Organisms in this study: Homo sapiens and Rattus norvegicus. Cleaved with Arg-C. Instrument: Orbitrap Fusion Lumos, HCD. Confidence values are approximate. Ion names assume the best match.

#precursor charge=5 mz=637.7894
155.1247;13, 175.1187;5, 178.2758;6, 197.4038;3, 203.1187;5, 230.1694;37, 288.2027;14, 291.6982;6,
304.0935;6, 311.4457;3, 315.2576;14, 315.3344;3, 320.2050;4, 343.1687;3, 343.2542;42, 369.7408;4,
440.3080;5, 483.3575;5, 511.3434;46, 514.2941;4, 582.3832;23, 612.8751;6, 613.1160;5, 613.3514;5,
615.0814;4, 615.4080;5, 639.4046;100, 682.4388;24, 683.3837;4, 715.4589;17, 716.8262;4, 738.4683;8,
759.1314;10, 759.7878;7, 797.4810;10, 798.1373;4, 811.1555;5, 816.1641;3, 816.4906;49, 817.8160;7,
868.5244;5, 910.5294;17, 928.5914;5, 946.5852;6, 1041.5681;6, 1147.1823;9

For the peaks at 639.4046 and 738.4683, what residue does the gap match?
The match is valine (V): gap 99.0637, residue mass 99.0684.

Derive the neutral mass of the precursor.
Result 3183.911 Da; calc: (m/z − 1.00728) × 5.

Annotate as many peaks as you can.
ion	m/z
y1+ +R	175.12
y2+ +L	288.20
y4+ +PE	514.29
y6+ +GK[TMT6plex]	928.59
y10+++	615.08
y12+++ +MA	682.44
y13+++ +V	715.46
y14+++ +M	759.13
y15+++ +D	797.48
y16+++ +G	816.49
y18+++ +GV	868.52
b1+ +[TMT6plex]-L	343.25
b2+ +P	440.31
b3+ +A	511.34
b4+ +A	582.38
b5+ +G	639.40
b6+ +V	738.47
b8+ +GD	910.53
b9+ +M	1041.57
a1+	315.26
a3+	483.36
intact tag	230.17

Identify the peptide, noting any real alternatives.
[TMT6plex]-LPAAGVGDMVMATVK[TMT6plex]K[TMT6plex]GK[TMT6plex]PELR [confident]

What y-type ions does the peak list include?
y1, y2, y4, y6, y10, y12, y13, y14, y15, y16 and y18.